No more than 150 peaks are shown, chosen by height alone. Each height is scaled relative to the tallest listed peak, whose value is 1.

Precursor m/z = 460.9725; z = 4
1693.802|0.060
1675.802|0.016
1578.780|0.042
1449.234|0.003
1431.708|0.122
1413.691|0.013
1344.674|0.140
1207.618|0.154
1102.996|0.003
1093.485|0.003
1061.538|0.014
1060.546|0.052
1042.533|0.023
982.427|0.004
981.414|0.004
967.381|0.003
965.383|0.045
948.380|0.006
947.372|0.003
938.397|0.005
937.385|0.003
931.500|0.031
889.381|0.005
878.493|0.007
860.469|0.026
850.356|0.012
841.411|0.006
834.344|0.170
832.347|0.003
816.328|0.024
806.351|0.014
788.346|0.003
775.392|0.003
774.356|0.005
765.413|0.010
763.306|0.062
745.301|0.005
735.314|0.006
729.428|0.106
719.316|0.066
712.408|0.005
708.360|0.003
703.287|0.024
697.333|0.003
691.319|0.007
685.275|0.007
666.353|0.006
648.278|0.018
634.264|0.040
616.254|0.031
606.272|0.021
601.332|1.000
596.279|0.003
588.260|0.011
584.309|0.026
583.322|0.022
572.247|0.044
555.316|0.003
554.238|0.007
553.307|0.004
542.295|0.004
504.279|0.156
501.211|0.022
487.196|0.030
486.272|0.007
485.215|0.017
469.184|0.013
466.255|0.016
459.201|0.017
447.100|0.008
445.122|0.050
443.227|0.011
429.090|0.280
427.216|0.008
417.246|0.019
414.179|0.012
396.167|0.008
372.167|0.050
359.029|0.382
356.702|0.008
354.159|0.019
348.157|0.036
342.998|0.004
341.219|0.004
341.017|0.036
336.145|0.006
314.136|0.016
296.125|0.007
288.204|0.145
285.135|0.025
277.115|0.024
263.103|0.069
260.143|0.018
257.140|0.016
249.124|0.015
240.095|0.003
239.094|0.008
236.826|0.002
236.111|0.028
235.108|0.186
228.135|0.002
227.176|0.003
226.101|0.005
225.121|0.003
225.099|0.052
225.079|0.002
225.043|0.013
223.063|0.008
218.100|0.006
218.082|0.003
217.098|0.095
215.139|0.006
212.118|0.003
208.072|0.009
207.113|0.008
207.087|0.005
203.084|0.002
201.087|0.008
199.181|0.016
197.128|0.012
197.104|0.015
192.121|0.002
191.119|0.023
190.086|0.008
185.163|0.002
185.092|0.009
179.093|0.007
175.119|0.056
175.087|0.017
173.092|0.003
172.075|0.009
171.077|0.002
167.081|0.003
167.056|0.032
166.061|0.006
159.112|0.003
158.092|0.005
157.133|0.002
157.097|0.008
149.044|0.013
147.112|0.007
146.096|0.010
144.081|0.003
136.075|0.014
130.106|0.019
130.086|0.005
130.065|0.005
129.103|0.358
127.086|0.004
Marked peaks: 175.119 (y1 +R), 288.204 (y2 +I), 417.246 (y3 +E), 504.279 (y4 +S), 601.332 (y5 +P), 729.428 (y6 +K), 860.469 (y7 +M), 931.500 (y8 +A), 466.255 (y8^2+), 1060.546 (y9 +E), 1207.618 (y10 +F), 1344.674 (y11 +H), 1431.708 (y12 +S), 1578.780 (y13 +F), 1693.802 (y14 +D), 263.103 (b2 +FD), 634.264 (b5 +FSH), 981.414 (b8 +FEA), 158.092 (y1-17), 486.272 (y4-18), 583.322 (y5-18), 584.309 (y5-17), 356.702 (y6-17^2+), 1042.533 (y9-18), 1413.691 (y12-18), 1675.802 (y14-18), 616.254 (b5-18), 235.108 (a2), 606.272 (a5), 157.097 (int PS-28), 167.081 (int PS-18), 173.092 (int EA-28), 175.087 (int AM-28), 185.092 (int PS), 197.104 (int SH-28), 201.087 (int EA), 203.084 (int AM), 207.087 (int SH-18), 225.099 (int SH), 249.124 (int FE-28), 257.140 (int HF-28), 260.143 (int MK), 277.115 (int FE), 285.135 (int HF), 296.125 (int PSE-18), 314.136 (int PSE), 348.157 (int FEA), 354.159 (int FSH-18), 372.167 (int FSH), 396.167 (int HFE-18), 414.179 (int HFE), 427.216 (int PSEI), 485.215 (int HFEA), 487.196 (int DFSH), 501.211 (int SHFE), 226.101 (int SH iso1), 236.111 (a2 iso1), 982.427 (b8 iso1), 1061.538 (y9 iso1)
Best candidate: FDFSHFEAMKPSEIR - 99%
Modifications: none | Elemental formula: C84H121N21O24S | Mass error: -0.3 ppm | Precursor neutral mass: 1839.861 Da | Order not shown by the fragments: none

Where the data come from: The sample was obtained from Enterobacter cloacae. Recorded for this sample: strain: ATCC 23355; material: cell lysate; extract: streptavidin enrichment of click-labelled proteins. Proteins were digested with trypsin. Measured on Q Exactive Plus. Fragment peaks have been charge-reduced to 1+ wherever their charge could be determined.